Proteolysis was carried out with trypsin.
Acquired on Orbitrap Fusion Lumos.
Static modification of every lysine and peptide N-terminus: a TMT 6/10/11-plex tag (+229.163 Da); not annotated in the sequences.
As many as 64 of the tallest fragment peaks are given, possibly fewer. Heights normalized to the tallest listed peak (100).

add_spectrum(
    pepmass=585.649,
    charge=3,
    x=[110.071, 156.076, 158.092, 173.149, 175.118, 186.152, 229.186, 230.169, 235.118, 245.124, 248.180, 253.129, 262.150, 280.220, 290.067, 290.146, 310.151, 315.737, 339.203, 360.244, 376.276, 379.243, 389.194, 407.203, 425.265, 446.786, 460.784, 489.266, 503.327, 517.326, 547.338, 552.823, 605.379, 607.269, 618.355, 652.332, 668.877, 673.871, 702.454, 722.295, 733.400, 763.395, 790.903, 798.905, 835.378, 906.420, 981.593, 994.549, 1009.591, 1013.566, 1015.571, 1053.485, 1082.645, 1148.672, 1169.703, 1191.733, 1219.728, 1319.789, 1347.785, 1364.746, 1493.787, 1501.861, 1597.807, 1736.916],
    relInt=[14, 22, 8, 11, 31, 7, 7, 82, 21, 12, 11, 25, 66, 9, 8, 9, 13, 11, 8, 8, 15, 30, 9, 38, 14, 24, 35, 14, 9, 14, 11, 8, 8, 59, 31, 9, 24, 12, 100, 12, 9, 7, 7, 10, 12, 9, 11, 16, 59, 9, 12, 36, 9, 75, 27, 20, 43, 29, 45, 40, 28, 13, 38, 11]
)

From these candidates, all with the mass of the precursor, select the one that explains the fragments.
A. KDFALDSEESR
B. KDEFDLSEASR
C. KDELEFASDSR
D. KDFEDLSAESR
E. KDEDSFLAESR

Chosen: A (KDFALDSEESR). Matched b and y ion counts: 15 for A, 7 for B, 6 for C, 10 for D and 7 for E.

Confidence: 0.99
Assigned peaks: [(702.454, "b2"), (230.169, "tag ion"), (1148.672, "b6"), (262.150, "y2"), (607.269, "y5"), (1364.746, "b8"), (1053.485, "y9"), (460.784, "b4^2+"), (618.355, "b7^2+"), (175.118, "y1"), (1493.787, "b9"), (517.326, "b5^2+"), (425.265, "b3^2+"), (722.295, "y6"), (835.378, "y7"), (245.124, "y2-17"), (673.871, "b8-18^2+"), (906.420, "y8"), (158.092, "y1-17")]